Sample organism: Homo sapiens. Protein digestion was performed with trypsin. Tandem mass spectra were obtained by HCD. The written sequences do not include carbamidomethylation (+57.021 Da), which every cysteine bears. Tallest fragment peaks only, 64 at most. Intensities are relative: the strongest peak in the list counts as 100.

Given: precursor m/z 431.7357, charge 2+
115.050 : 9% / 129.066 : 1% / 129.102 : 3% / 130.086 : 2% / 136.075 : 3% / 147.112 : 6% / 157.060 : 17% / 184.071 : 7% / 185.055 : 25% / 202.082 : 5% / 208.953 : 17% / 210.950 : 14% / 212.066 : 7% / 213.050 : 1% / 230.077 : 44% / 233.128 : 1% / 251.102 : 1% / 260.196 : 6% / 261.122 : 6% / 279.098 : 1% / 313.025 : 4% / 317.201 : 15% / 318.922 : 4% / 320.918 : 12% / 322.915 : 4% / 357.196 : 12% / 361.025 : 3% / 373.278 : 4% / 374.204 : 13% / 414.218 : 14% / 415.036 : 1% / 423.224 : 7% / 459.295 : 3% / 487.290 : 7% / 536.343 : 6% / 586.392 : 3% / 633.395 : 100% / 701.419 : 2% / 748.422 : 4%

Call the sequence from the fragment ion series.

From precursor m/z 431.7357 and charge 2+, the neutral mass comes to 861.457 Da.

We read the y series from the C-terminus, starting from water plus a proton (19.018):
y1 147.112: +128.094 = K
y2 260.196: +113.084 = L/I
y3 373.278: +113.082 = L/I
y4 536.343: +163.065 = Y
y5 633.395: +97.052 = P
y6 748.422: +115.027 = possibly D
From the last y ion to the intact peptide (MH+): 114.04 = N

Sequence with mass gaps: N<115.027>PYLLK. L stands for leucine or isoleucine, which have the same mass.

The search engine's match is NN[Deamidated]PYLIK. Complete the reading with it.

- N[Deamidated]: calculated 115.027, observed 115.027
The peptide's calculated mass is 861.460 Da.

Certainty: fairly high
Other possibilities: N[Deamidated]NPYLIK - very low
Explained peaks (first sequence): y1 +K at 147.11, y2 +I at 260.20, y3 +L at 373.28, y4 +Y at 536.34, y5 +P at 633.40, y5++ at 317.20, y6 +N[Deamidated] at 748.42, b2 +NN[Deamidated] at 230.08, y1-H2O at 129.10, y1-NH3 at 130.09, b2-H2O at 212.07, b2-NH3 at 213.05, a2 at 202.08, precursor-NH3++ at 423.22, internal PY-CO at 233.13, internal PY at 261.12, internal PYL at 374.20, internal PYLI at 487.29, Imm-Y at 136.08